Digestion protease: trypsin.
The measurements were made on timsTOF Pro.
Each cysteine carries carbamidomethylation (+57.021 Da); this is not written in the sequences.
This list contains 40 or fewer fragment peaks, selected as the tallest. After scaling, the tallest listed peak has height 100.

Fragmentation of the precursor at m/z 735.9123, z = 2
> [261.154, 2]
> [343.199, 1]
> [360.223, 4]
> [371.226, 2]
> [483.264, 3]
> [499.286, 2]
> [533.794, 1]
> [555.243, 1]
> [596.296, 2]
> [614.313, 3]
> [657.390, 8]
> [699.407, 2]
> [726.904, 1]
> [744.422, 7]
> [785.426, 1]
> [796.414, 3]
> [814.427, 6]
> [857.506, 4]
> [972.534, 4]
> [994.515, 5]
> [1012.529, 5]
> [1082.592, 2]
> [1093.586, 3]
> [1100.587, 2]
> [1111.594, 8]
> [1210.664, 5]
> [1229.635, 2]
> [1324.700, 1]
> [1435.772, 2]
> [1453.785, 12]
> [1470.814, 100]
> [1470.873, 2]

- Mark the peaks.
  261.154: y2; 360.223: y3; 657.390: y6; 744.422: y7; 857.506: y8; 972.534: y9; 1100.587: y10; 1229.635: y11; 371.226: b3; 499.286: b4; 614.313: b5; 814.427: b7; 1012.529: b9; 1111.594: b10; 1210.664: b11; 1324.700: b12; 343.199: y3-NH3; 1082.592: y10-H2O; 596.296: b5-H2O; 796.414: b7-H2O; 994.515: b9-H2O; 1093.586: b10-H2O; 726.904: precursor-H2O^2+; 1470.814: precursor

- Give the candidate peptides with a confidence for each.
  KLEQDISPTVVNK, 99%

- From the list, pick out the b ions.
  b3, b4, b5, b7, b9, b10, b11 and b12.